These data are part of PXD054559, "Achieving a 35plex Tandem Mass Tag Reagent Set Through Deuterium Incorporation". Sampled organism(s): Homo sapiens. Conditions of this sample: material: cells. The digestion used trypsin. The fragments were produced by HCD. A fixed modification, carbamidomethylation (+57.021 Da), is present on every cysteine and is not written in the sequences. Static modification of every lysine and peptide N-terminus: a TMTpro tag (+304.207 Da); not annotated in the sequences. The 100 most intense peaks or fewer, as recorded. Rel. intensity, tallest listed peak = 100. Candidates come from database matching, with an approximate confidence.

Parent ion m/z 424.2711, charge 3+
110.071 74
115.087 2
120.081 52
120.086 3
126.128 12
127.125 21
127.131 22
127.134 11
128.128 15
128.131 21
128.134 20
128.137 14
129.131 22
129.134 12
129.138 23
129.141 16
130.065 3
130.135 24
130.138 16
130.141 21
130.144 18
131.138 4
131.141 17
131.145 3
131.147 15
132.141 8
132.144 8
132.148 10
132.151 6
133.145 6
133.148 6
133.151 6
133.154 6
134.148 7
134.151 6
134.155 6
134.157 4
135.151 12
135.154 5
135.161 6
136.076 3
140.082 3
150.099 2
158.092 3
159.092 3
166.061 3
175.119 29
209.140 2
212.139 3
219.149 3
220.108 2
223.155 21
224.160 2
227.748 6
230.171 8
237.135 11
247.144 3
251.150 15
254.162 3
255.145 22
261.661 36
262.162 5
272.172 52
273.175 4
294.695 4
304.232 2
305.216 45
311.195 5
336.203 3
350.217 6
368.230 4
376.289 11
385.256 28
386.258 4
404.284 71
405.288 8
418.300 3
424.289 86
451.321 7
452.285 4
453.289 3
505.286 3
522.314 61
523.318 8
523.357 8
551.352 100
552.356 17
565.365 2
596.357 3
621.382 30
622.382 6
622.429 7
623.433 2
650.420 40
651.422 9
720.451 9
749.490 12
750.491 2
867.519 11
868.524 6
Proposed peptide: VFVVHIPR
How sure: 0.99
Modified residues: only the fixed ones | Matched intensity: 89% | From protein: Tumor suppressor ARF (CDKN2A, Q8N726) | Residues: 22-29 | Organism: Homo sapiens | Residues whose order the peaks leave open: none
Peak labels: imm(H) at 110.07; imm(F) at 120.08; reporter ion at 126.13; reporter ion at 127.13; reporter ion at 127.13; reporter ion at 127.13; reporter ion at 128.13; reporter ion at 128.13; reporter ion at 128.13; reporter ion at 128.14; reporter ion at 129.13; reporter ion at 129.13; reporter ion at 129.14; reporter ion at 129.14; reporter ion at 130.14; reporter ion at 130.14; reporter ion at 130.14; reporter ion at 130.14; reporter ion at 131.14; reporter ion at 131.14; reporter ion at 131.15; reporter ion at 131.15; reporter ion at 132.14; reporter ion at 132.14; reporter ion at 132.15; reporter ion at 132.15; reporter ion at 133.15; reporter ion at 133.15; reporter ion at 133.15; reporter ion at 133.15; reporter ion at 134.15; reporter ion at 134.15; reporter ion at 134.16; reporter ion at 134.16; reporter ion at 135.15; reporter ion at 135.15; reporter ion at 135.16; y(1)-NH3 at 158.09; y(1) at 175.12; int VH-CO at 209.14; int FV-CO at 219.15; int HI-CO at 223.16; int HI-CO+i at 224.16; int VH at 237.14; int FV at 247.14; int HI at 251.15; y(2)-H2O at 254.16; y(2)-NH3 at 255.15; y(4)²⁺ at 261.66; y(4)²⁺+i at 262.16; y(2) at 272.17; y(2)+i at 273.18; intact tag at 305.22; y(5)²⁺ at 311.20; int VVH at 336.20; int VHI at 350.22; y(3)-NH3 at 368.23; a(1) at 376.29; y(3) at 385.26; y(3)+i at 386.26; b(1) at 404.28; b(1)+i at 405.29; y(4)-NH3 at 505.29; y(4) at 522.31; y(4)+i at 523.32; a(2) at 523.36; b(2) at 551.35; b(2)+i at 552.36; y(5) at 621.38; y(5)+i at 622.38; a(3) at 622.43; a(3)+i at 623.43; b(3) at 650.42; b(3)+i at 651.42; y(6) at 720.45; b(4) at 749.49; b(4)+i at 750.49; y(7) at 867.52; y(7)+i at 868.52